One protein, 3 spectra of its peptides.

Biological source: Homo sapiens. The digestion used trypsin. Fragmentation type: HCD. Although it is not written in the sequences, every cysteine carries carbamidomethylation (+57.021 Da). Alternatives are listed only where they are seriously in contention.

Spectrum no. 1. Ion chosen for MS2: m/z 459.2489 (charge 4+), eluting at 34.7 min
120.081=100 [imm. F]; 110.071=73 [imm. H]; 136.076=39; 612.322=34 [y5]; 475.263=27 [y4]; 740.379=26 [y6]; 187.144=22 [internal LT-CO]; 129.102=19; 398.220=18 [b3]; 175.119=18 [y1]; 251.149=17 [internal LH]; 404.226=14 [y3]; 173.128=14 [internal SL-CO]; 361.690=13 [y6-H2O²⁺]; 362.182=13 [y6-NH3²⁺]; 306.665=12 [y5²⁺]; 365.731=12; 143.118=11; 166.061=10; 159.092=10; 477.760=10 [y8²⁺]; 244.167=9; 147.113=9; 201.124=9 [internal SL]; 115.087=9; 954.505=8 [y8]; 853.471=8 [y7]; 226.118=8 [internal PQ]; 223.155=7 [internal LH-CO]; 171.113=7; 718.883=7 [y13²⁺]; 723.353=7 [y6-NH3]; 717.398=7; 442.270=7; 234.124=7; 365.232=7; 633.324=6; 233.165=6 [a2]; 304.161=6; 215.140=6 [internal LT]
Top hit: FLHPQGSLTIQHATQR (confidence 0.99)

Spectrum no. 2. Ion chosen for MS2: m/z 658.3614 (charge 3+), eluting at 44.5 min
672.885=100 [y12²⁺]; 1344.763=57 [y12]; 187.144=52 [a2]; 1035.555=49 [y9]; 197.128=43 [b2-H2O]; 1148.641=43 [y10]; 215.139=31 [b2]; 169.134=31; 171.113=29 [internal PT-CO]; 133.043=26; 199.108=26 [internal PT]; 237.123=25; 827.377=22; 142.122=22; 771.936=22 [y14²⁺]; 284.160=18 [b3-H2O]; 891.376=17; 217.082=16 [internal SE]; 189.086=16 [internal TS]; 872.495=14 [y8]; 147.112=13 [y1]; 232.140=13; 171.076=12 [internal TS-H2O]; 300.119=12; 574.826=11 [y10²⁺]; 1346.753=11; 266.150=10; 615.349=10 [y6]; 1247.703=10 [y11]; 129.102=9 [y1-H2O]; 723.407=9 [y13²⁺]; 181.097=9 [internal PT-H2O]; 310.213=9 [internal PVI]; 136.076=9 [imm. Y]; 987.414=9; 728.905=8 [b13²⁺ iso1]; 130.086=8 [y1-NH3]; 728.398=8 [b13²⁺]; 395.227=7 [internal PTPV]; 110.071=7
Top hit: ITSEPTPVIYTRPGNTVK (confidence 0.99)

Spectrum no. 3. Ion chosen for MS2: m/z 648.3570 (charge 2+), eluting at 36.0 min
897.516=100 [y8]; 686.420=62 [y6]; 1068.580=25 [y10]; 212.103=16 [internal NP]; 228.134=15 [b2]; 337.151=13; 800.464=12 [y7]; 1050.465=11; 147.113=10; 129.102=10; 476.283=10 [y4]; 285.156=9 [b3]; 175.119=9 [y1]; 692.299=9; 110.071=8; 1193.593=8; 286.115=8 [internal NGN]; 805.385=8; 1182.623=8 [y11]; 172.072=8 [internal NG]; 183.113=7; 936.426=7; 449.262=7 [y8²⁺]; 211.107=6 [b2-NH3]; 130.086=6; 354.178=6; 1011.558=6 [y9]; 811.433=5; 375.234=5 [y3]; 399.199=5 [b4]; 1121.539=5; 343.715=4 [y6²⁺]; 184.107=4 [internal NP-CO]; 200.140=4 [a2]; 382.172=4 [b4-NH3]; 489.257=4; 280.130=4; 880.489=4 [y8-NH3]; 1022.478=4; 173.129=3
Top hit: INGNPNPITTVR (confidence 0.99)

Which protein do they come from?
Matrix-remodeling-associated protein 5 (MXRA5, Q9NR99).